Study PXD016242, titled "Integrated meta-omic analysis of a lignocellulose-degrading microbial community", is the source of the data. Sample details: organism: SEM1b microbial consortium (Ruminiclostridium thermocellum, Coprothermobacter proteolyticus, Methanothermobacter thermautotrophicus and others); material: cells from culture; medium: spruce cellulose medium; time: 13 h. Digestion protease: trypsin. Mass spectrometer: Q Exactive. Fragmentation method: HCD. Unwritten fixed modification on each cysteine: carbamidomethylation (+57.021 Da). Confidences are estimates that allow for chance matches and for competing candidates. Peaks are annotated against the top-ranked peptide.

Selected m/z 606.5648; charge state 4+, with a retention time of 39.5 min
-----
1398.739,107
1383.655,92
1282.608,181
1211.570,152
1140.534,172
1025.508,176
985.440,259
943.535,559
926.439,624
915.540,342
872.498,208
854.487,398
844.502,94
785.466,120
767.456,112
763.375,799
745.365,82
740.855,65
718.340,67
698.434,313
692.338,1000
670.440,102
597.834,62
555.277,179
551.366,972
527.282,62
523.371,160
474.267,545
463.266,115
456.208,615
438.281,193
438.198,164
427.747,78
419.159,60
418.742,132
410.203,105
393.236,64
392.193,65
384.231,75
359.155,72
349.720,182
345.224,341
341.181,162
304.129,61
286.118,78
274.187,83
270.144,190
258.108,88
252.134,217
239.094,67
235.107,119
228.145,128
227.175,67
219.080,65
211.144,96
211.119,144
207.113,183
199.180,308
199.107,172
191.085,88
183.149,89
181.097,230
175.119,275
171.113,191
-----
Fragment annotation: 175.119 y1, 274.187 y2, 345.224 y3, 474.267 y4, 692.338 y6, 763.375 y7, 926.439 y8, 1025.508 y9, 1140.534 y10, 1211.570 y11, 1282.608 y12, 1383.655 y13, 740.855 y14++, 228.145 b2, 438.281 b4, 551.366 b5, 698.434 b6, 349.720 b6++, 785.466 b7, 393.236 b7++, 872.498 b8, 943.535 b9, 1398.739 b14, 745.365 y7-H2O, 211.119 b2-NH3, 767.456 b7-H2O, 384.231 b7-H2O++, 854.487 b8-H2O, 427.747 b8-H2O++, 463.266 b9-H2O++, 597.834 b12-H2O++, 523.371 a5, 670.440 a6, 844.502 a8, 915.540 a9, 171.113 AV internal, 181.097 PT-H2O internal, 183.149 PL-CO internal, 191.085 SM-CO internal, 199.107 PT internal, 199.180 LL-CO internal, 207.113 FS-CO internal, 211.144 PL internal, 219.080 SM internal, 227.175 LL internal, 235.107 FS internal, 252.134 APT-H2O internal, 258.108 AAD internal, 270.144 APT internal, 341.181 APTA internal, 359.155 TAAD internal, 419.159 ASME internal, 456.208 PTAAD internal, 555.277 PTAADV internal
Best candidate: ARPLLFSSAPTAADVYASMEAVR, 99%
Modified residues: none | Calculated mass: 2422.2315 Da | Precursor mass error: -0.6 ppm | Intensity explained: 92% | Cleavages seen: 19 of 22 | Taxon: Coprothermobacter proteolyticus | Observed mass: 2422.230 Da | Residues the ladder does not order: A1-R2, P3-L4, S18-M19